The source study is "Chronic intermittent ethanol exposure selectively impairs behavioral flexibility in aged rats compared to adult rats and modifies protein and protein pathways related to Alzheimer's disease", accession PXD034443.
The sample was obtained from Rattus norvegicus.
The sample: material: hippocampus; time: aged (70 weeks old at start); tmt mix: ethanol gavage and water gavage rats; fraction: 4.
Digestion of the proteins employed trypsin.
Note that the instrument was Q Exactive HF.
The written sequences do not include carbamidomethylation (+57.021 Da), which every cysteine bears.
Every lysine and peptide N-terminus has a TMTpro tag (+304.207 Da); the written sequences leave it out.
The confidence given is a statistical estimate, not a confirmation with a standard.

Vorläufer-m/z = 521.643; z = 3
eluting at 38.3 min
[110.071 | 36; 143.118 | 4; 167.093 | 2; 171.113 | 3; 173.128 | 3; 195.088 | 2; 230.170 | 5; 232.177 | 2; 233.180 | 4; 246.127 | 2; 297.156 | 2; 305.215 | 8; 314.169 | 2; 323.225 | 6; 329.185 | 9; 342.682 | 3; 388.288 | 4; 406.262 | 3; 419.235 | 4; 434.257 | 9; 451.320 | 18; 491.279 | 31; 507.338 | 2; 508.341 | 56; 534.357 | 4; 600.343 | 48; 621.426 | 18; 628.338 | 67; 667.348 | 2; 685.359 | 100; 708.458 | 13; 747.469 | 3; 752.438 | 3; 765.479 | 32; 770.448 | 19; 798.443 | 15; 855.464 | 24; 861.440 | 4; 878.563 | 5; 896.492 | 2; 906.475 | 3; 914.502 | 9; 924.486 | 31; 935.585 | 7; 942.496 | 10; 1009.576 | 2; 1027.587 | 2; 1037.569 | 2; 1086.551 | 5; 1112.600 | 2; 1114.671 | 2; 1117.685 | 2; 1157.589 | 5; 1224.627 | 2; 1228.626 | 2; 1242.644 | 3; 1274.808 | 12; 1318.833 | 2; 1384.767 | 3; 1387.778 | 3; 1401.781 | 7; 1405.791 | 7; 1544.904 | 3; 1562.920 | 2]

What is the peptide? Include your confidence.
EGHGLGSLGK - near certain, 99%

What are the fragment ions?
ion	m/z
y1+ +K	451.320
y2+ +G	508.341
y3+ +L	621.426
y4+ +S	708.458
y5+ +G	765.479
y6+ +L	878.563
y7+ +G	935.585
b1+ +E	434.257
b2+ +G	491.279
b3+ +H	628.338
b4+ +G	685.359
b5+ +L	798.443
b6+ +G	855.464
b7+ +S	942.496
b9+ +LG	1112.600
y5-H2O+	747.469
b4-H2O+	667.348
b6-H2O++	419.235
b7-H2O+	924.486
b8-H2O+	1037.569
a1+	406.262
a3+	600.343
a5+	770.448
a7+	914.502
parent+	1562.920
internal-GL-CO	143.118
internal-GH-CO	167.093
internal-GL	171.113
internal-GH	195.088
imm H	110.071
intact tag	305.215